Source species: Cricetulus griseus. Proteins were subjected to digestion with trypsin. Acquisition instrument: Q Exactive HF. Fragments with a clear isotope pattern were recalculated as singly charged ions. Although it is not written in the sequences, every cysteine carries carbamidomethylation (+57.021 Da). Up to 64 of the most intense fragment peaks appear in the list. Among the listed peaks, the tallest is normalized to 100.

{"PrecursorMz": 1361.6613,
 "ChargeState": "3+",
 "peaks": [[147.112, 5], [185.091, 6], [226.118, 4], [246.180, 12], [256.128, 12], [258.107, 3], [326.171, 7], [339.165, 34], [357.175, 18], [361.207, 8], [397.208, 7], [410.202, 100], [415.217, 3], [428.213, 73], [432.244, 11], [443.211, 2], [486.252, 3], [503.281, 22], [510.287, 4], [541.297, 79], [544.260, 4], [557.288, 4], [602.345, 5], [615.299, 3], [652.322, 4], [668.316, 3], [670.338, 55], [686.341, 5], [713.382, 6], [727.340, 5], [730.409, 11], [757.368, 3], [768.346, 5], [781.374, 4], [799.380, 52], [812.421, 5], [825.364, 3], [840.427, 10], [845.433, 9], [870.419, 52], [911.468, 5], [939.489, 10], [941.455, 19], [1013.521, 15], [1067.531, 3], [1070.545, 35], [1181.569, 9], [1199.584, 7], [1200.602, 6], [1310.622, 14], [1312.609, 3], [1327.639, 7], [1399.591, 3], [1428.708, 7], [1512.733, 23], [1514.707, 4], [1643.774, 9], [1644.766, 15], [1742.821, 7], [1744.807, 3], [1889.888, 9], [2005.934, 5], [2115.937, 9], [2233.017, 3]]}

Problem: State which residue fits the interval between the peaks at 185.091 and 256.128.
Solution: The gap comes to 71.037. The residue that fits is alanine (A), residue mass 71.037.

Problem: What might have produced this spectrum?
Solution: (ac)-AAATALEEAAAPLDALCGLVQDFVMGQQEGPADQVAADVK [99%]

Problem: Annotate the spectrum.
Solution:
mz,ion
147.112,y1
185.091,b2
226.118,internal-GPA
246.180,y2
256.128,b3
258.107,internal-QE
326.171,internal-PLD
339.165,b4-H2O
357.175,b4
361.207,y3
397.208,internal-APLD
410.202,b5-H2O
415.217,y4-NH3
428.213,b5
432.244,y4
443.211,internal-ALEE
486.252,y5-NH3
503.281,y5
510.287,internal-PLDAL
541.297,b6
602.345,y6
652.322,b7-H2O
670.338,b7
713.382,y7-NH3
730.409,y7
781.374,b8-H2O
799.380,b8
845.433,y8
870.419,b9
941.455,b10
1013.521,y10
1070.545,y11
1181.569,y12-H2O
1199.584,y12
1200.602,y12+i
1310.622,y13-NH3
1327.639,y13
1512.733,y15
1643.774,y16
1644.766,y16+i
1742.821,y17
1889.888,y18